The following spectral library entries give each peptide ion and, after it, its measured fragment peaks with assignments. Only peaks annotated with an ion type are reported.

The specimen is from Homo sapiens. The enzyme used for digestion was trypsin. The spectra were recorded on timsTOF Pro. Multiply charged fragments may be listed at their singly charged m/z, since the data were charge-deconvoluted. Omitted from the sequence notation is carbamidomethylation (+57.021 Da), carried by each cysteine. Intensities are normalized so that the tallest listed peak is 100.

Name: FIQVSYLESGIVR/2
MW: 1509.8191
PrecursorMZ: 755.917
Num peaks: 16
251.104 10 SY internal
261.156 24 b2
389.220 67 b3
444.295 21 y4
488.284 36 b4
531.323 11 y5
643.351 13 y6-NH3
660.367 100 y6
720.359 16 b6-H2O
773.456 54 y7
936.517 80 y8
1005.530 10 y9-H2O
1023.541 82 y9
1122.615 58 y10
1232.667 40 y11-H2O
1250.671 58 y11
Confidence: 99%